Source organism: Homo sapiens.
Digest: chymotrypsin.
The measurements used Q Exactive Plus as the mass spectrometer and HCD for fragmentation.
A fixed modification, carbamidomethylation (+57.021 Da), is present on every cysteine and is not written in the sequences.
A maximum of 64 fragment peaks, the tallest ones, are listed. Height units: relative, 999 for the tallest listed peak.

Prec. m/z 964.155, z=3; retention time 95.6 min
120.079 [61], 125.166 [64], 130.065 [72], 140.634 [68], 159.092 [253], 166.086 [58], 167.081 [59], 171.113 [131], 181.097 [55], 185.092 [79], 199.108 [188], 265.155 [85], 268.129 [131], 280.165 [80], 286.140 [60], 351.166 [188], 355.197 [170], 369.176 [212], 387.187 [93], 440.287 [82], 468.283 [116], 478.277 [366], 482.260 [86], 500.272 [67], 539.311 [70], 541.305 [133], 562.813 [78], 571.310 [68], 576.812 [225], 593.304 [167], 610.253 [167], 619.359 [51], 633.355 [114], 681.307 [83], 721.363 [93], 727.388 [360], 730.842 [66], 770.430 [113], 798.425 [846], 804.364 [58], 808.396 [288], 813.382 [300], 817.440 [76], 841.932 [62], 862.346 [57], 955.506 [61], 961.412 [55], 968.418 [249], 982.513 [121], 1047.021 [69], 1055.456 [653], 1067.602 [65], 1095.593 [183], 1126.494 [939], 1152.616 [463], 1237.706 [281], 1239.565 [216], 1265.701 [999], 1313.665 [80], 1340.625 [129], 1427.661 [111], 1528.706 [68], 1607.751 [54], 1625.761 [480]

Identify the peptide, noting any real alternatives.
VRDVAWAPSIGLPTSTIASCSQDGRVF, probability 0.99

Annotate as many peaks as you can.
y1: 166.086
y2: 265.155
y4: 478.277
y5: 593.304
y6: 721.363
y7: 808.396
y8: 968.418
y9: 1055.456
y10: 1126.494
y12: 1340.625
y13: 1427.661
y14: 1528.706
y15: 1625.761
y15++: 813.382
y20++: 1047.021
b5: 541.305
b6: 727.388
b7: 798.425
b9: 982.513
b10: 1095.593
b11: 1152.616
b11++: 576.812
b12: 1265.701
b12++: 633.355
b25++: 1313.665
y15-H2O: 1607.751
b2-NH3++: 120.079
b16-H2O++: 817.440
a7: 770.430
a10: 1067.602
a12: 1237.706
PS-H2O internal: 167.081
VA internal: 171.113
PT-H2O internal: 181.097
PS internal: 185.092
PT internal: 199.108
DVA internal: 286.140
PSIG internal: 355.197
PTST internal: 387.187
PSIGL internal: 468.283
PTSTI internal: 500.272
PTSTIA internal: 571.310
immonium W: 159.092

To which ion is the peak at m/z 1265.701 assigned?
The ion observed at m/z 1265.701 is b12. It represents the first 12 residues (VRDVAWAPSIGL), charge 1+.

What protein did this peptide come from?
Protein SEC13 homolog (SEC13, P55735), residues 215 to 241.

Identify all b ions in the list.
b5, b6, b7, b9, b10, b11, b12 and b25.